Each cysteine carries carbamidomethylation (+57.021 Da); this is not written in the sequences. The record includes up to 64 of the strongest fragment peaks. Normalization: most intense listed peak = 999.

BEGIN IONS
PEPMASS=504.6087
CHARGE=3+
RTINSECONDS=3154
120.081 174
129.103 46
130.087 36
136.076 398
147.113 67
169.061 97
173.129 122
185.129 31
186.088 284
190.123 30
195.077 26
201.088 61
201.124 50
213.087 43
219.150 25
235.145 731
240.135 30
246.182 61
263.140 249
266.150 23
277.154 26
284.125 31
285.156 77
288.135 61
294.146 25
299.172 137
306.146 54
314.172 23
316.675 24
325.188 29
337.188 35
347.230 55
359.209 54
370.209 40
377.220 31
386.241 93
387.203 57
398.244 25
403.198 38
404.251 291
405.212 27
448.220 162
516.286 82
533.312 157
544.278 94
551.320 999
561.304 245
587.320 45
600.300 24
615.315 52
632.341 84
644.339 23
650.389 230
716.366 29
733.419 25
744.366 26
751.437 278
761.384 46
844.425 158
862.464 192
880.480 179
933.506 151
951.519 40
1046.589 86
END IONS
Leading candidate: YVGQLAETVFGTVK
Probability correct: 0.99
Modified residues: none
Molecular formula: C70H110N16O21
Calculated monoisotopic mass: 1510.8031 Da
Cleavages seen: 11 of 13
Organism: Homo sapiens
Precursor neutral mass: 1510.804 Da
Peak labels: {"120.081": "imm(F)", "129.103": "y1-H2O", "130.087": "y1-NH3", "136.076": "imm(Y)", "147.113": "y1", "173.129": "int TV-CO", "185.129": "int LA", "186.088": "int GQ", "201.088": "int AE", "201.124": "int TV", "235.145": "a2", "246.182": "y2", "263.140": "b2", "285.156": "int VGQ", "288.135": "int FGT-H2O", "299.172": "int GQL", "306.146": "int FGT", "314.172": "int LAE", "347.230": "y3", "370.209": "int GQLA", "386.241": "y4-H2O", "398.244": "int VGQL", "404.251": "y4", "405.212": "int TVFG", "448.220": "b4", "533.312": "y5-H2O", "544.278": "b5-NH3", "551.320": "y5", "561.304": "b5", "615.315": "b6-NH3", "632.341": "b6", "650.389": "y6", "733.419": "y7-H2O", "751.437": "y7", "761.384": "b7", "844.425": "b8-H2O", "862.464": "y8-H2O", "880.480": "y8", "933.506": "y9-H2O", "951.519": "y9", "1046.589": "y10-H2O"}

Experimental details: Organism: Homo sapiens. Ions fragmented via HCD.